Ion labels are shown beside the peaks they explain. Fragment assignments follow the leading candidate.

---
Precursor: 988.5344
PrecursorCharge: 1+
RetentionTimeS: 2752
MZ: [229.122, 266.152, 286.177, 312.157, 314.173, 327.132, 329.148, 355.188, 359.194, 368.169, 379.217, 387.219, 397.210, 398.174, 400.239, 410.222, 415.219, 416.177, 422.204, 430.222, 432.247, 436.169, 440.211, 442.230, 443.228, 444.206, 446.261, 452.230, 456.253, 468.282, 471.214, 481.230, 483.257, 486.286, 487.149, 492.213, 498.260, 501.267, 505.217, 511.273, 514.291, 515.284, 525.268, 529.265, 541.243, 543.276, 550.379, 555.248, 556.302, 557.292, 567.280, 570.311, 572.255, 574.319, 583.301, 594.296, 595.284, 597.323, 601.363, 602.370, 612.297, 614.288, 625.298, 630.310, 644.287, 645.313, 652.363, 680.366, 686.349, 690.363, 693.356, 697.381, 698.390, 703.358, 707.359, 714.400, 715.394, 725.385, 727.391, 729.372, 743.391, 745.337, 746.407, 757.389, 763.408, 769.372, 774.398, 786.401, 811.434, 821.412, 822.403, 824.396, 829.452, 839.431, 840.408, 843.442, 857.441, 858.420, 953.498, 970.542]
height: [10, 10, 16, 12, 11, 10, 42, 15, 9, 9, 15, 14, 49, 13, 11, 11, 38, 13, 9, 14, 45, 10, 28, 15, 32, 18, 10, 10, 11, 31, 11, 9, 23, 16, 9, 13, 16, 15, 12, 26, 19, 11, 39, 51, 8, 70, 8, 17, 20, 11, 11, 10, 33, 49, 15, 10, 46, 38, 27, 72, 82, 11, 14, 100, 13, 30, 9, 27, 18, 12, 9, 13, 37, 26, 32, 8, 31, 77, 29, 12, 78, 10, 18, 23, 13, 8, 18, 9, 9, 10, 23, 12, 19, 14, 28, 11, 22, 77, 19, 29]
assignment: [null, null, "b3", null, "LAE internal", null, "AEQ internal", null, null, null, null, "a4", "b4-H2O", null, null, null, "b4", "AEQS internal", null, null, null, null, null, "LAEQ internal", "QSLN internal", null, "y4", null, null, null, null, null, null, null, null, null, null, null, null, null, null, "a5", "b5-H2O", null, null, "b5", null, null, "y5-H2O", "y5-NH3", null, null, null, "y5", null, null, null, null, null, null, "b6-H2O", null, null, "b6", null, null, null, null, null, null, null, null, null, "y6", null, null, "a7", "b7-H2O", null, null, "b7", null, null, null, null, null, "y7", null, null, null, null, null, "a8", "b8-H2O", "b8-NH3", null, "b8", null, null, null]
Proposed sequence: TLAEQSLNI (confidence 99%)
Molecular formula: C42H73N11O16 | Theoretical neutral mass: 987.5237 Da | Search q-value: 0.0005 | Residues whose order the peaks leave open: T1-L2

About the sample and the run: Sample: Homo sapiens. Sample details: material: pancreatic islets; clinical group: non-diabetic donor; treatment: none (untreated); extract: HLA class I-bound peptides (W6/32 immunoprecipitation). Digestion: none; peptides measured without protease treatment. Data were collected on timsTOF SCP.